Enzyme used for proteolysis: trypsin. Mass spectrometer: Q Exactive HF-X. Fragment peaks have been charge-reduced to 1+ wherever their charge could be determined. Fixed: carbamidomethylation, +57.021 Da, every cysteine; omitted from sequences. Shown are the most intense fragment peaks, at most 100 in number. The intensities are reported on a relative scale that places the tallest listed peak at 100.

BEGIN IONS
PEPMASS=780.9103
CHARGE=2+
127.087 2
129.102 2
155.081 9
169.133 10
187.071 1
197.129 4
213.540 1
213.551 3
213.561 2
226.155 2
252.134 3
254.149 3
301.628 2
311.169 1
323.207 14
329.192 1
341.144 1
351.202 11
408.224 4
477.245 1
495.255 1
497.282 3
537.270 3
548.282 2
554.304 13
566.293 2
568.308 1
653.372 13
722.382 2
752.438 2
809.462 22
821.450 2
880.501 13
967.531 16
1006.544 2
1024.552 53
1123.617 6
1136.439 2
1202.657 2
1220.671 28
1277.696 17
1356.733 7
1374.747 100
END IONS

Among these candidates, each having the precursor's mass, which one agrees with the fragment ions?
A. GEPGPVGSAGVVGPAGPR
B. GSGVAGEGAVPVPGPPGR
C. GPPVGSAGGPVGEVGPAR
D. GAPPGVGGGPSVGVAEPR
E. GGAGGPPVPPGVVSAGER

Result: A, GEPGPVGSAGVVGPAGPR.

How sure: 0.99
Assignments: 127.087 int PG-CO; 155.081 int PG; 169.133 int PV-CO; 187.071 b(2); 197.129 int PV; 252.134 int PGP; 254.149 int GPV; 311.169 int GPVG; 329.192 y(3); 341.144 b(4); 351.202 int PGPV; 408.224 int PGPVG; 495.255 int PGPVGS; 497.282 y(5); 537.270 b(6); 554.304 y(6); 653.372 y(7); 752.438 y(8); 809.462 y(9); 880.501 y(10); 967.531 y(11); 1006.544 y(12)-H2O; 1024.552 y(12); 1123.617 y(13); 1202.657 y(14)-H2O; 1220.671 y(14); 1277.696 y(15); 1356.733 y(16)-H2O; 1374.747 y(16)